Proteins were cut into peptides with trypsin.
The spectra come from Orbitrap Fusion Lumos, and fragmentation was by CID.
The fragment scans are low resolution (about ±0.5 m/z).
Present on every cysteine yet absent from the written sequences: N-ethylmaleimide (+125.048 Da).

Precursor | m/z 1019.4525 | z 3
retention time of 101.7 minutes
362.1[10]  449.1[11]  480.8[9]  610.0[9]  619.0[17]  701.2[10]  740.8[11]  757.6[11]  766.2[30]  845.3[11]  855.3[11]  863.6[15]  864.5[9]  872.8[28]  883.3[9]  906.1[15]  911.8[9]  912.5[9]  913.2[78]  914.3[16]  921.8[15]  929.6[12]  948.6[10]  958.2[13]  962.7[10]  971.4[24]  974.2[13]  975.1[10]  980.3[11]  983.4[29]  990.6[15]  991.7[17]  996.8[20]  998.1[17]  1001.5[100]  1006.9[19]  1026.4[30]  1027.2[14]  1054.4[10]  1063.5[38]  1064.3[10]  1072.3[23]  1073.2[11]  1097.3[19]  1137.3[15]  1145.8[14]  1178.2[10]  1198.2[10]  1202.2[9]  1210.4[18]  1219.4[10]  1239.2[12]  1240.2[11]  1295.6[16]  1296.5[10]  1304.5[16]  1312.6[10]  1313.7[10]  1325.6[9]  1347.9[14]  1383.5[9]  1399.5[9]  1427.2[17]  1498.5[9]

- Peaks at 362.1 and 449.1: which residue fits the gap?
  The residue matching the gap of 87.0 is serine (S), residue mass 87.0.

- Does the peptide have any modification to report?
  No, none to report.

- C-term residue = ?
  Lysine [K].

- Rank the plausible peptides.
  GIASMHCSANTDMNGENTAIFFGLSGTGK
Estimated probability: 99%
Not ruled out: -

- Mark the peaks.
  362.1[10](y4+)  449.1[11](y5+)  480.8[9](n/a)  610.0[9](n/a)  619.0[17](y7+)  701.2[10](n/a)  740.8[11](n/a)  757.6[11](n/a)  766.2[30](y8+)  845.3[11](n/a)  855.3[11](n/a)  863.6[15](n/a)  864.5[9](n/a)  872.8[28](b16++ or y17++)  883.3[9](n/a)  906.1[15](n/a)  911.8[9](n/a)  912.5[9](n/a)  913.2[78](y9+)  914.3[16](y9+ M+1)  921.8[15](n/a)  929.6[12](b17++ or y18++)  948.6[10](n/a)  958.2[13](n/a)  962.7[10](y27+++)  971.4[24](b18-H2O++ or y19-H2O++)  974.2[13](n/a)  975.1[10](n/a)  980.3[11](y19++ or b18++)  983.4[29](b9+)  990.6[15](n/a)  991.7[17](n/a)  996.8[20](n/a)  998.1[17](n/a)  1001.5[100](n/a)  1006.9[19](b19-H2O++)  1026.4[30](y10+)  1027.2[14](y10+ M+1)  1054.4[10](n/a)  1063.5[38](b20-H2O++)  1064.3[10](n/a)  1072.3[23](b20++)  1073.2[11](n/a)  1097.3[19](y11+ or b10+)  1137.3[15](n/a)  1145.8[14](b21++)  1178.2[10](n/a)  1198.2[10](b11+)  1202.2[9](n/a)  1210.4[18](b22-H2O++)  1219.4[10](b22++)  1239.2[12](n/a)  1240.2[11](n/a)  1295.6[16](b24-H2O++ or y13-NH3+)  1296.5[10](n/a)  1304.5[16](b24++)  1312.6[10](y13+)  1313.7[10](n/a)  1325.6[9](n/a)  1347.9[14](b25++)  1383.5[9](n/a)  1399.5[9](n/a)  1427.2[17](b27++ or b13-NH3+)  1498.5[9](y15+)